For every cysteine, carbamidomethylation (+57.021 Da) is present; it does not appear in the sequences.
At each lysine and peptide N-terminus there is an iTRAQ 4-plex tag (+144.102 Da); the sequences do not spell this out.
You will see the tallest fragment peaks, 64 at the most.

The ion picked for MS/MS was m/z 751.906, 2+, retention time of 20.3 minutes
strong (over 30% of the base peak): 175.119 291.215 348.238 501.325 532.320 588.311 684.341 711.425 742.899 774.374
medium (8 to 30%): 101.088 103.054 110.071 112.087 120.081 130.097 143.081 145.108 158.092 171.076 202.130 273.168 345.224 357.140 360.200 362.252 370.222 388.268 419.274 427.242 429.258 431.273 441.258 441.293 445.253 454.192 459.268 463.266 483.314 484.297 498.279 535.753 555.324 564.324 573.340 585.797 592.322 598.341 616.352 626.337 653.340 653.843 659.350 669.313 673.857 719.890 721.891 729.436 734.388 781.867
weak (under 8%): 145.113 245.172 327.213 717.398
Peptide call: QSVEADIN(deam)GLRR (very likely, 95%)
Modified residues: deamidation on N8; Calculated mass: 1501.7971 Da; Matched intensity: 41%; Order taken from the database: G9-R11
Matched peaks: [(175.119, "y1"), (501.325, "y4"), (616.352, "y5"), (729.436, "y6"), (273.168, "b1"), (360.200, "b2"), (459.268, "b3"), (588.311, "b4"), (659.350, "b5"), (774.374, "b6"), (158.092, "y1-NH3"), (483.314, "y4-H2O"), (484.297, "y4-NH3"), (441.258, "b3-H2O"), (245.172, "a1"), (431.273, "a3"), (742.899, "p-H2O++"), (327.213, "internal GLR"), (112.087, "R-NH3 immonium"), (145.108, "tag ion")]

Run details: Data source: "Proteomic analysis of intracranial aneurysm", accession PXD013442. Source organism: Homo sapiens. Cleaved with trypsin. How were the spectra acquired? On LTQ Orbitrap, using HCD.